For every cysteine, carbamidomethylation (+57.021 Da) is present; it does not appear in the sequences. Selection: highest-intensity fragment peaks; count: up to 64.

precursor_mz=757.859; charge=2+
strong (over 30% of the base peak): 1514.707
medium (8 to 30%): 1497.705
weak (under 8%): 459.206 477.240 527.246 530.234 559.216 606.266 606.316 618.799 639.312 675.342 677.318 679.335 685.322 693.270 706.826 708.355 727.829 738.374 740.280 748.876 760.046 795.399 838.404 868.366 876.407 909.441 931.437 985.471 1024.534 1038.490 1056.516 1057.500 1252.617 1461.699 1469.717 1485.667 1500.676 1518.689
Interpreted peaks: {"y5": 639.312, "y6 +V": 738.374, "y8 +GN": 909.441, "y9 +E": 1038.490, "y10 +K(+86.04)": 1252.617, "b3 +FDK(+86.04)": 477.240, "b4 +E": 606.266, "b7 +GNV": 876.407, "prec": 1514.707}
Sequence: FDK(+86.04)EGNVTSFER
Confidence in the match: low
Other contenders: n/a
Observed mass: 1513.703 Da

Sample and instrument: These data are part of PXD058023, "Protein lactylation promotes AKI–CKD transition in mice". Organism of origin: Mus musculus. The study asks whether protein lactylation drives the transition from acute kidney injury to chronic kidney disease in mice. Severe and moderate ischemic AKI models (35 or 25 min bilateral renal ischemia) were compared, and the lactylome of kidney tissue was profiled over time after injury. The digesting enzyme was trypsin. Spectrometer: timsTOF Pro. The peak lists were processed by MaxQuant, which moves fragments of known charge to their 1+ m/z.